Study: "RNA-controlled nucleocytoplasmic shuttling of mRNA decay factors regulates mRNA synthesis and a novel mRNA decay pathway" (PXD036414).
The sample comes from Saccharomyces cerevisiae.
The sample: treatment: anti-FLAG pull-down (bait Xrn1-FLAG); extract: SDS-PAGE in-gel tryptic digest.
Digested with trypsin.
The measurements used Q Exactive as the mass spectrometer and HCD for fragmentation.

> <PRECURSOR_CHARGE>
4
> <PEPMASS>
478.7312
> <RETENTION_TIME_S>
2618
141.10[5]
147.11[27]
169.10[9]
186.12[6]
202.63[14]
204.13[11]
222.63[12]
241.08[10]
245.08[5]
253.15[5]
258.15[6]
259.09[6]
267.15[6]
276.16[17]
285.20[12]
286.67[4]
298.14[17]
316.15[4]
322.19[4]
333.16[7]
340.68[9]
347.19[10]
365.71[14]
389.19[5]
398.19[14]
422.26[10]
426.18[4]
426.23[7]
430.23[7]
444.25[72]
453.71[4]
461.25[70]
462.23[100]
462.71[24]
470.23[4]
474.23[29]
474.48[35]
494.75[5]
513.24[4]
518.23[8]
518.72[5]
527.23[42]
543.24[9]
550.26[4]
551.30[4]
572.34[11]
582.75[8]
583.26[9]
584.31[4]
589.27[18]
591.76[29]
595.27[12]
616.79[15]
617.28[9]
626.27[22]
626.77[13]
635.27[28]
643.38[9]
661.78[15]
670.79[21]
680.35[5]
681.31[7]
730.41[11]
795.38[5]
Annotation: y1 at 147.11, y2 at 276.16, y3 at 347.19, y4 at 444.25, y4^2+ at 222.63, y5 at 572.34, y5^2+ at 286.67, y6 at 643.38, y6^2+ at 322.19, y7 at 730.41, y7^2+ at 365.71, y8^2+ at 430.23, y9^2+ at 494.75, y11^2+ at 616.79, y12^2+ at 681.31, y14^3+ at 543.24, b2 at 285.20, b3 at 422.26, b4 at 551.30, b5 at 680.35, b5^2+ at 340.68, b6 at 795.38, b6^2+ at 398.19, b7^2+ at 462.71, b8^2+ at 527.23, b9^2+ at 591.76, b10^2+ at 635.27, b11^2+ at 670.79, b15^3+ at 589.27, y2-18 at 258.15, y4-18 at 426.23, b3-18^2+ at 202.63, b4-18^2+ at 267.15, b6-18^2+ at 389.19, b7-18^2+ at 453.71, b8-18^2+ at 518.23, b8-17^2+ at 518.72, b9-18^2+ at 582.75, b10-18^2+ at 626.27, b11-18^2+ at 661.78, precursor-18^4+ at 474.23, precursor-17^4+ at 474.48, int. PA-28 at 141.10, int. PA at 169.10, int. EE-18 at 241.08, int. ED at 245.08, int. EE at 259.09, int. PAE at 298.14, b9-18^2+ isotope at 583.26
Assignment: RKHEEDEEESAKPAEK, probability 0.99
Mods: none | Molecular formula: C78H126N24O32 | Monoisotopic mass: 1910.8970 Da | Intensity explained: 72% | Backbone bonds with an ion: 14 of 15 | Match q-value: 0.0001 | Source protein: FK506-binding protein 4 (FPR4, Q06205) | Organism: Saccharomyces cerevisiae